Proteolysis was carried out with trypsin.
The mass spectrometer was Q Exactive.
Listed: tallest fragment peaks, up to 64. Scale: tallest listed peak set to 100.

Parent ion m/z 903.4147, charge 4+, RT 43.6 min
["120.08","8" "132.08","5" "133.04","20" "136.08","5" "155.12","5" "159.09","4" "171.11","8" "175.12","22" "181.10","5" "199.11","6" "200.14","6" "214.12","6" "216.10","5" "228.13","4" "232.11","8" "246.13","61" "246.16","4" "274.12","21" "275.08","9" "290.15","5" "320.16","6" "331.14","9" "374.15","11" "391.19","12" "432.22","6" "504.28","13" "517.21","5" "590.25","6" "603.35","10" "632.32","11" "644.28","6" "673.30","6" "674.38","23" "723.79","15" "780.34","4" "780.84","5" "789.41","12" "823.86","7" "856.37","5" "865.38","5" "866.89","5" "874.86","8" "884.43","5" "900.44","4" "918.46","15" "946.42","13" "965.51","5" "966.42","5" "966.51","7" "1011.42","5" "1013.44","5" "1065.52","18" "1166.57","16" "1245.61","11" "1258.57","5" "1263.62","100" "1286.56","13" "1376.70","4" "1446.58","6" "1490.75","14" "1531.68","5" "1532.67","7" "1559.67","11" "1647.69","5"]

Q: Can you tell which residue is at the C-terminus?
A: Arginine, symbol R.

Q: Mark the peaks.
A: 175.12 is y1 +R, 290.15 is y2 +D, 391.19 is y3 +T, 504.28 is y4 +L, 603.35 is y5 +V, 674.38 is y6 +A, 789.41 is y7 +D, 918.46 is y8 +E, 1065.52 is y9 +F, 1166.57 is y10 +T, 1263.62 is y11 +P, 632.32 is y11^2+, 1376.70 is y12 +L, 1490.75 is y13 +N, 274.12 is b2 +C(+57.02)L, 331.14 is b3 +G, 517.21 is b5 +GE, 946.42 is b8 +WSR, 1286.56 is b11 +PQD, 1446.58 is b12 +C(+57.02), 723.79 is b12^2+, 1559.67 is b13 +I, 780.34 is b13^2+, 823.86 is b14^2+ +S, 1011.42 is b17^2+ +TNC(+57.02), 900.44 is y8-H2O, 1245.61 is y11-H2O, 865.38 is b15-H2O^2+, 133.04 is a1, 246.13 is a2, 1258.57 is a11, 1531.68 is a13, 171.11 is int(LG), 181.10 is int(PT-H2O), 199.11 is int(PT), 200.14 is int(NL-CO), 214.12 is int(VN), 216.10 is int(TN), 228.13 is int(NL), 275.08 is int(NC(+57.02)), 374.15 is int(NC(+57.02)V), 590.25 is int(PTFED), 120.08 is immonium F, 159.09 is immonium W, 780.84 is b13^2+ M+1, 1532.67 is a13 M+1

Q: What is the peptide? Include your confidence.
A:
- C(+57.02)LGGEWSRPQDC(+57.02)ISTNC(+57.02)VNLPTFEDAVLTDR - 99%